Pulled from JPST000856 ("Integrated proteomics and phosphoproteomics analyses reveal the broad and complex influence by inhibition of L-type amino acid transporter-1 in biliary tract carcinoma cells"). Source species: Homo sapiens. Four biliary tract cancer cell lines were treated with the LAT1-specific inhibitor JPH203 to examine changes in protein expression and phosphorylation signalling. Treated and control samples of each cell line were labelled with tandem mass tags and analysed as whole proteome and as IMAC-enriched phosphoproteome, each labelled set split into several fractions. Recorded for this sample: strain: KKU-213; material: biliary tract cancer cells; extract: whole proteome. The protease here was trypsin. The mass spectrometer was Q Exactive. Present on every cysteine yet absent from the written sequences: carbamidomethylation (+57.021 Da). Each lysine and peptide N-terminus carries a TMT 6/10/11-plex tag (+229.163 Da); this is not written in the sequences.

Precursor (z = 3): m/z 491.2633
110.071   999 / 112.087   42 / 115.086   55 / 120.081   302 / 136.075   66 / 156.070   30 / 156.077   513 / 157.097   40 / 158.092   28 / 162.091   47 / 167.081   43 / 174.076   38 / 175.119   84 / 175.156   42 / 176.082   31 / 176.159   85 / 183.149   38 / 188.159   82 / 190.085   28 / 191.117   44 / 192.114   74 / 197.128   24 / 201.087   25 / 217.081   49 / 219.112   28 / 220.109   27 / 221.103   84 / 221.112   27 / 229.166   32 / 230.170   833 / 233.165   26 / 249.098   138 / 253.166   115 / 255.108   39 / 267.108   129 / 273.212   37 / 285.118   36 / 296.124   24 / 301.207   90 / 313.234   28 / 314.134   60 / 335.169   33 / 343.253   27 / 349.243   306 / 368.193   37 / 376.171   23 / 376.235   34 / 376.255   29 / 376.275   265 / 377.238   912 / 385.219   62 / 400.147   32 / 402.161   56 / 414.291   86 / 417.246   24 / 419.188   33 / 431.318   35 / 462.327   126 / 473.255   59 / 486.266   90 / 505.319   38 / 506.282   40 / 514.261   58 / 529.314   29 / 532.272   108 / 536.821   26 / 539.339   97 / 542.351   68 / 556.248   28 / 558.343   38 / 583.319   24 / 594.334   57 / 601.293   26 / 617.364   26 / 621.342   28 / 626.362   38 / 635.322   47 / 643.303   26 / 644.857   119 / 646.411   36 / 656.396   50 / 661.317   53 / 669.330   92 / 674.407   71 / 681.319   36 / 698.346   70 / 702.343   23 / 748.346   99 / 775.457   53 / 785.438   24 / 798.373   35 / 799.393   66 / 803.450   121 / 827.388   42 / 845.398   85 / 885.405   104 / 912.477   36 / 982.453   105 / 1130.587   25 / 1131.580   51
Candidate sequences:
  FLPSELRDEH, near certain
Mods: only the fixed ones
Calculated monoisotopic mass: 1470.7670 Da
Matched intensity: 61%
Cleavages seen: 9 of 9
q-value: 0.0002
Protein: Talin-1 (TLN1, Q9Y490)
Protein positions: 2532-2541
Observed mass: 1470.768 Da
Marked peaks: y1 +H = 156.077 | y2 +E = 285.118 | y3 +D = 400.147 | y4 +R = 556.248 | y5 +L = 669.330 | y5(2+) = 335.169 | y6 +E = 798.373 | y7 +S = 885.405 | y8 +P = 982.453 | b1 +F = 377.238 | b4 +LPS = 674.407 | b5 +E = 803.450 | b7(2+) +LR = 536.821 | b8(2+) +D = 594.334 | y2-H2O = 267.108 | b4-H2O = 656.396 | b5-H2O = 785.438 | a1 = 349.243 | a2 = 462.327 | a4 = 646.411 | a5 = 775.457 | internal SE = 217.081 | internal PSE-H2O = 296.124 | internal PSE = 314.134 | internal LRD = 385.219 | internal SELR = 486.266 | internal ELRD = 514.261 | internal PSELR = 583.319 | internal PSELRD = 698.346 | immonium H = 110.071 | immonium R-NH3 = 112.087 | immonium F = 120.081 | cleaved tag = 230.170